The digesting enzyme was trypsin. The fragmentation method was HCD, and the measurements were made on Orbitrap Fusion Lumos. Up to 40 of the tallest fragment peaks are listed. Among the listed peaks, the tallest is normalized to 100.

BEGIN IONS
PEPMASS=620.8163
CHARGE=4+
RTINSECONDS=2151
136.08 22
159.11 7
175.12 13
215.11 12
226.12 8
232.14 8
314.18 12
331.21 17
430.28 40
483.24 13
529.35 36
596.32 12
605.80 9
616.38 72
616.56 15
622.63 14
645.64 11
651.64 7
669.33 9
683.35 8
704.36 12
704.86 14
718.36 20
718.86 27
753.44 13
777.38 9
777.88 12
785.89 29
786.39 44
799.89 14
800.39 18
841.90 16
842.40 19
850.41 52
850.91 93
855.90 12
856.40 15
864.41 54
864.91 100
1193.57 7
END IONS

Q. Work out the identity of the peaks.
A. 175.12 (y(1) +R); 232.14 (y(2) +G); 331.21 (y(3) +V); 430.28 (y(4) +V); 529.35 (y(5) +V); 616.38 (y(6) +S); 753.44 (y(7) +H); 483.24 (b(3) +RYY); 596.32 (b(4) +L); 683.35 (b(5) +S); 605.80 (b(9) 2+); 718.36 (b(11) 2+ +PQ); 799.89 (b(12) 2+ +Y); 864.41 (b(13) 2+ +E); 215.11 (y(2)-NH3); 314.18 (y(3)-NH3); 1193.57 (b(9)-NH3); 855.90 (b(13)-NH3 2+); 616.56 (prec-NH3 4+); 226.12 (PQ internal); 136.08 (immonium Y); 718.86 (b(11) 2+ M+1); 800.39 (b(12) 2+ M+1); 856.40 (b(13)-NH3 2+ M+1); 864.91 (b(13) 2+ M+1)

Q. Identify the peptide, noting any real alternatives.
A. {"RYYLSNQERPQYEHSVVVGR": "99%"}

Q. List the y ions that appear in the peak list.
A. y1, y2, y3, y4, y5, y6 and y7.

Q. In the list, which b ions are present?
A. b3, b4, b5, b9, b11, b12 and b13.